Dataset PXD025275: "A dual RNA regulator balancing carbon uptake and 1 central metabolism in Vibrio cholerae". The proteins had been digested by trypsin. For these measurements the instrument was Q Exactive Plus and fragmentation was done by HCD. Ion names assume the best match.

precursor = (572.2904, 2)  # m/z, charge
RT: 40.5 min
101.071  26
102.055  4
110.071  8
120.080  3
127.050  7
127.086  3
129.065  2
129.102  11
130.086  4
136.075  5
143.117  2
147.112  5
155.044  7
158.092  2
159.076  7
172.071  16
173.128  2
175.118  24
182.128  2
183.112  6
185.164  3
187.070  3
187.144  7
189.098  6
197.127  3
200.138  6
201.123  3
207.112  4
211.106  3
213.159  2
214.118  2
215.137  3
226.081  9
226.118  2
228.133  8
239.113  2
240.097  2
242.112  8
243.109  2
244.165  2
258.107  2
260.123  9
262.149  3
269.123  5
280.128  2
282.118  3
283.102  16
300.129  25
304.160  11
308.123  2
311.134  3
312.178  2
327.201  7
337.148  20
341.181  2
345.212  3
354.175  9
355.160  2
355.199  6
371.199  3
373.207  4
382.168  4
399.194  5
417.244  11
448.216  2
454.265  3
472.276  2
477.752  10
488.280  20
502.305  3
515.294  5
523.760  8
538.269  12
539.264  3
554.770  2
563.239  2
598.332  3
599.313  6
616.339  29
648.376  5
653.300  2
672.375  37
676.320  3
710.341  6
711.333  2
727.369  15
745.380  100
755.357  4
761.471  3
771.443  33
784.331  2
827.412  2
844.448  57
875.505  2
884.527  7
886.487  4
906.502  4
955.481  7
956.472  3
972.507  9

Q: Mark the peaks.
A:
immonium Q 101.071
immonium E 102.055
b2-NH3 155.044
y1-NH3 158.092
b2 172.071
y1 175.118
internal-QV-CO 200.138
internal-QV 228.133
internal-EQ-H2O 240.097
internal-NQ 243.109
internal-EQ 258.107
b3-H2O 282.118
b3-NH3 283.102
b3 300.129
y2 304.160
a4 371.199
b4-NH3 382.168
b4 399.194
y3 417.244
y8-H2O(2+) 477.752
y4 488.280
y5-H2O 598.332
y5-NH3 599.313
y5 616.339
y6-H2O 727.369
y6 745.380
y7 844.448
y8-NH3 955.481
y8 972.507

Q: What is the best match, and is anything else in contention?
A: GNQVEQALER (prob. 99%)